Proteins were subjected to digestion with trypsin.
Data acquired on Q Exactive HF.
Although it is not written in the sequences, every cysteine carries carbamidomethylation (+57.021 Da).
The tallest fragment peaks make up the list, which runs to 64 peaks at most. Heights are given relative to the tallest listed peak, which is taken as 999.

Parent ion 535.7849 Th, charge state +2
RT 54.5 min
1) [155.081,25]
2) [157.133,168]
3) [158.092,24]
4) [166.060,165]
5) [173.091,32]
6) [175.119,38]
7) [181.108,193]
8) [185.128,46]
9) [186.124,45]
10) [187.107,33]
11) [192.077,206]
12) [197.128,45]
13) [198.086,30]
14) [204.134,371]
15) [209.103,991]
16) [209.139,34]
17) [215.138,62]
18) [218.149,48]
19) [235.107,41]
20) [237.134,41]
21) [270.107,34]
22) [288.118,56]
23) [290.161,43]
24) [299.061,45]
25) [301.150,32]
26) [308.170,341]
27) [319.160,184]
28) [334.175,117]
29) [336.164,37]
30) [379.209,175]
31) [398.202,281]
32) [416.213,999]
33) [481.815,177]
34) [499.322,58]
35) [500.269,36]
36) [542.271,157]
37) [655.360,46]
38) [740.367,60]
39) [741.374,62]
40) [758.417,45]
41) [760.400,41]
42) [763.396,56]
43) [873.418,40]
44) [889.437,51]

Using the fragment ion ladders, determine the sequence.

The precursor ion at m/z 535.7849 carries charge 2+, so its neutral mass is 1069.555 Da.

Series: y; read from: C-terminus; start: water plus a proton (19.018):
y2 204.134: +185.116 = a gap that may be G + K (this step gives no order)
y3 319.160: +115.026 = maybe D
y4 416.213: +97.053 = P
y(n) 763.396: +347.183 = an unresolved gap
Last y -> MH+ (whole peptide): 307.17 = an unresolved gap

For the b series, read from the N-terminus and start from a proton (1.007):
b2 209.103: +208.096 = a gap that may be A + H (this step gives no order)
b3 308.170: +99.067 = V
b4 379.209: +71.039 = A
b5 542.271: +163.062 = Y
b6 655.360: +113.089 = L/I

So far the sequence reads [gap 208.096]VAYLP[gap 115.026][gap 185.116], with masses in place of the unread parts. Each L may be isoleucine.

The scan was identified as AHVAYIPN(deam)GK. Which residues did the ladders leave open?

AH weighs 208.096, for the gap of 208.096.
N(deam) weighs 115.027, for the gap of 115.026.
GK weighs 185.116, for the gap of 185.116.
Total: 1069.556 Da calculated, 1069.555 Da from the precursor.

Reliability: confident, 99%
Ions assigned:
- a2, 181.11
- y2-H2O, 186.12
- y2-NH3, 187.11
- y2, 204.13
- b2, 209.10
- int HV-CO, 209.14
- int AY, 235.11
- int HV, 237.13
- int PN(deam)G, 270.11
- b3-H2O, 290.16
- y3-H2O, 301.15
- b3, 308.17
- y3, 319.16
- int VAY, 334.18
- b4, 379.21
- y4-H2O, 398.20
- y4, 416.21
- y9^2+, 500.27
- b5, 542.27
- b6, 655.36
- y7, 763.40